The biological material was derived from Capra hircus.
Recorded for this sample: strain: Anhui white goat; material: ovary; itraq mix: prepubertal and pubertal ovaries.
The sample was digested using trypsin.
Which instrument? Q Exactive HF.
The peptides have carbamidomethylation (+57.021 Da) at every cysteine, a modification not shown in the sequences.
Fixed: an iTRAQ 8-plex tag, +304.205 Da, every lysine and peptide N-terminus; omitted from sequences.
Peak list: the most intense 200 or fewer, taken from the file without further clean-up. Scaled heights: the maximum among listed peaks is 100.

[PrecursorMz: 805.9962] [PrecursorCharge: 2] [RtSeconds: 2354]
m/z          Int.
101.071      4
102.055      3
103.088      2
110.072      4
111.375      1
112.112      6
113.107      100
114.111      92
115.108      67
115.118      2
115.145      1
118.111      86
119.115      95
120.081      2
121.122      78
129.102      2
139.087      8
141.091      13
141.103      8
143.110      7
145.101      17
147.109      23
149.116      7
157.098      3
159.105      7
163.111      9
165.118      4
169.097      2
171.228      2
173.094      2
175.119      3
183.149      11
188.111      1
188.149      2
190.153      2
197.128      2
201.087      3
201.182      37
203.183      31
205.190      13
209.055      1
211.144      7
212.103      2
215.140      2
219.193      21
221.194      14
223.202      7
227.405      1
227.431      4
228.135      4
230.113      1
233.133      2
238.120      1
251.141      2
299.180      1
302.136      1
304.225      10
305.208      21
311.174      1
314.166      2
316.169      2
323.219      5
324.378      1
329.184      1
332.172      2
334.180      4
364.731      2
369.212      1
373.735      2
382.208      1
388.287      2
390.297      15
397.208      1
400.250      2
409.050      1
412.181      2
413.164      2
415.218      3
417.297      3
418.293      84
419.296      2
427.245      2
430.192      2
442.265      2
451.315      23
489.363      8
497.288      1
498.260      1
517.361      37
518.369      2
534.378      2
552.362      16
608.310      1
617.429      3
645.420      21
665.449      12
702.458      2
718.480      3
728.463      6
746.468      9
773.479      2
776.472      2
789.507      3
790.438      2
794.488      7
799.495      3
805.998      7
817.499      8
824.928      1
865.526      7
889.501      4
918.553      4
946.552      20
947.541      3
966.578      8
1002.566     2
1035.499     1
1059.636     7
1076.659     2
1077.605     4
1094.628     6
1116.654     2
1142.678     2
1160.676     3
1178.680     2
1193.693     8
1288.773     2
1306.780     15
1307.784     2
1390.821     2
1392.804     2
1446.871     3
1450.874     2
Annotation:
451.315  y1 +K
552.362  y2 +T
665.449  y3 +L
794.488  y4 +E
865.526  y5 +A
966.578  y6 +T
1094.628  y7 +Q
1193.693  y8 +V
418.293  b1 +L
517.361  b2 +V
645.420  b3 +Q
746.468  b4 +T
817.499  b5 +A
946.552  b6 +E
1059.636  b7 +L
1160.676  b8 +T
776.472  y4-H2O
1077.605  y7-NH3
728.463  b4-H2O
799.495  b5-H2O
1142.678  b8-H2O
390.297  a1
489.363  a2
617.429  a3
789.507  a5
918.553  a6
805.998  precursor^2
201.087  int. AE
212.103  int. QT-H2O
230.113  int. QT
415.218  int. TAEL
430.192  int. QTAE
101.071  imm Q
102.055  imm E
305.208  intact tag
113.107  reporter
114.111  reporter
115.108  reporter
115.118  reporter
118.111  reporter
119.115  reporter
121.122  reporter
419.296  b1+i
518.369  b2+i
Proposed sequence: LVQTAELTK
Chance of being right: 99%
Next best: none found
Error: -5.3 ppm
Explained intensity: 68%
Bonds covered: 8 of 8
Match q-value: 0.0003
Precursor neutral mass: 1609.978 Da
Stretches of unproven order: none